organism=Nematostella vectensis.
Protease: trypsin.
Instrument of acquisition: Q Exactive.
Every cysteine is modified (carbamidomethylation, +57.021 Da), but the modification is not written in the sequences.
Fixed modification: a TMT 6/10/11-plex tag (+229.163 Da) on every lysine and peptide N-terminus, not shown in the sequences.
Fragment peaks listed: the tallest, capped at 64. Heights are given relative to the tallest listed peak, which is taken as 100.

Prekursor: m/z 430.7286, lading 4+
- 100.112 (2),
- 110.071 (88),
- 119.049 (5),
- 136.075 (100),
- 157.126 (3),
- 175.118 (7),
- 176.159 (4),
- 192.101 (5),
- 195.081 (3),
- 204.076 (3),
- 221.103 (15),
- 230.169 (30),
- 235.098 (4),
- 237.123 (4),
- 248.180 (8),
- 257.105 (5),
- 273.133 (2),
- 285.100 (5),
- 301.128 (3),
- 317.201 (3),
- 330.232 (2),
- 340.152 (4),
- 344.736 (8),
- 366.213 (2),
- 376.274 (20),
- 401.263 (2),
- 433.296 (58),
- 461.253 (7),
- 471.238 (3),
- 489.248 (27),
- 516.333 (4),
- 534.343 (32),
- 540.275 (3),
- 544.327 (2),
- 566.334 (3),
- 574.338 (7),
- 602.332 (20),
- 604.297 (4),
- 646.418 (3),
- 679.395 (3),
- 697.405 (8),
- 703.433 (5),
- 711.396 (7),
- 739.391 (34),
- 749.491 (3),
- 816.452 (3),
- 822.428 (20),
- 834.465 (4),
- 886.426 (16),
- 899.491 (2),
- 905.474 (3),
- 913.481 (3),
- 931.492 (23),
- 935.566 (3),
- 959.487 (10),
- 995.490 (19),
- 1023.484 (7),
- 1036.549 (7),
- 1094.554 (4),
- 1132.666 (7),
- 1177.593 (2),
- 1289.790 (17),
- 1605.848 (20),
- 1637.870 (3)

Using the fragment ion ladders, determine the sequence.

Precursor m/z 430.7286 at 4+ works out to 1718.885 Da neutral mass.

The y-ion series, read from the C-terminus, with a start of 19.018 (water plus a proton):
y1 376.274: +357.256 = K(+229.16)
y2 433.296: +57.022 = G
y3 534.343: +101.047 = T
y4 697.405: +163.062 = Y
y5 834.465: +137.060 = H
Last y ion to MH+: 885.43 = an unassigned stretch

We read the b series from the N-terminus, starting from a proton (1.007):
b? 489.248: +488.241 = an unassigned stretch
b? 602.332: +113.084 = L/I
b? 739.391: +137.059 = H
b? 886.426: +147.035 = M(+15.99)
b? 1023.484: +137.058 = H

These steps get as far as <gap 488.241>LHM(ox)HYTGK, leaving the gaps open. Any L could be I.

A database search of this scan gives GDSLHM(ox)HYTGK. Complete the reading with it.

The gap of 488.241 is (tmt)-GDS, calculated 488.243.
Its calculated mass is 1718.882 Da, and the precursor gives 1718.885.

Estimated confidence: firm
Ion assignments:
- 376.274: y1
- 433.296: y2
- 534.343: y3
- 697.405: y4
- 834.465: y5
- 489.248: b3
- 602.332: b4
- 739.391: b5
- 886.426: b6
- 1023.484: b7
- 516.333: y3-18
- 679.395: y4-18
- 816.452: y5-18
- 471.238: b3-18
- 822.428: b6-64
- 959.487: b7-64
- 461.253: a3
- 574.338: a4
- 711.396: a5
- 995.490: a7
- 257.105: internal HM(ox)-28
- 273.133: internal HY-28
- 285.100: internal HM(ox)
- 301.128: internal HY
- 110.071: immonium H
- 136.075: immonium Y
- 230.169: cleaved tag